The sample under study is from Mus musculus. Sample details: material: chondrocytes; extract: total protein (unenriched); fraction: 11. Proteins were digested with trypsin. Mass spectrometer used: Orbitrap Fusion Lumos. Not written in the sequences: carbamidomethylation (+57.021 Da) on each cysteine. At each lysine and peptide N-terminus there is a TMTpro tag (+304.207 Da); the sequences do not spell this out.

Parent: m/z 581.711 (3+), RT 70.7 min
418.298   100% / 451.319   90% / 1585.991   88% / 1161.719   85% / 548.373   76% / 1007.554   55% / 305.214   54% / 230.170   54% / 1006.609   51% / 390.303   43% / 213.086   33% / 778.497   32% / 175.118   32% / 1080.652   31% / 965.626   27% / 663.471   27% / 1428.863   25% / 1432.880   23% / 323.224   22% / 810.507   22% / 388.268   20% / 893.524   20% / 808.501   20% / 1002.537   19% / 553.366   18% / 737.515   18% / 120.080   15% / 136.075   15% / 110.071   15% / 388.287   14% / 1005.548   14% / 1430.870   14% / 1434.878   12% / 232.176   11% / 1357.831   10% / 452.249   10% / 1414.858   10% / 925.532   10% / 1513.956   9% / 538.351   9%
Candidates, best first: {"KLN(+0.98)DLVK": "99%"}
Modifications: deamidation on N3 | Backbone bonds with an ion: 5 of 6 | Protein: EH domain-containing protein 2 (Ehd2, Q8BH64) | Stretches of unproven order: L5-V6
Marked peaks:
- 305.214: tag ion
- 451.319: y1
- 663.471: y3
- 737.515: b1
- 778.497: y4
- 893.524: y5
- 965.626: b3
- 1006.609: y6
- 1080.652: b4